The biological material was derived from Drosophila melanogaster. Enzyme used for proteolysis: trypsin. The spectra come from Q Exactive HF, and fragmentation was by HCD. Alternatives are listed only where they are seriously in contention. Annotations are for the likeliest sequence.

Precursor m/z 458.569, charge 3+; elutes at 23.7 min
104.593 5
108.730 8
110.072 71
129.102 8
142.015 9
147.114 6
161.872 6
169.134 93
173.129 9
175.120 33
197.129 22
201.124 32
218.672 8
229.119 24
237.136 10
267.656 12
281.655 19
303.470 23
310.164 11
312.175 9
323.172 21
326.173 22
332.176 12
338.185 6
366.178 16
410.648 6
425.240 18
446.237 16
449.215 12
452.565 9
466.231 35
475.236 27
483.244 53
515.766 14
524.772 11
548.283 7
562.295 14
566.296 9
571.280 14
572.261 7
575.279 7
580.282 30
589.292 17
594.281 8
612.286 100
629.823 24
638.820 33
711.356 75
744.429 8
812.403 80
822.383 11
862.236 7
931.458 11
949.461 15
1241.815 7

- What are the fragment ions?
  110.072: H immonium; 169.134: a2; 173.129: int(TV-CO); 175.120: y1; 197.129: b2; 201.124: int(TV); 229.119: int(VE); 237.136: int(VH); 281.655: b5(2+); 312.175: y2; 323.172: b6-H2O(2+); 326.173: b3; 332.176: b6(2+); 338.185: int(VHT); 366.178: int(EVH); 425.240: b4; 446.237: b8(2+); 452.565: precursor-H2O(3+); 466.231: y8-H2O(2+); 475.236: y8(2+); 483.244: y4; 515.766: y9-H2O(2+); 524.772: y9(2+); 562.295: b5; 580.282: y10-H2O(2+); 589.292: y10(2+); 594.281: y5-H2O; 612.286: y5; 629.823: y11-H2O(2+); 638.820: y11(2+); 711.356: y6; 812.403: y7; 931.458: y8-H2O; 949.461: y8

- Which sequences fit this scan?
  PVEVHTVEGNHR (99%)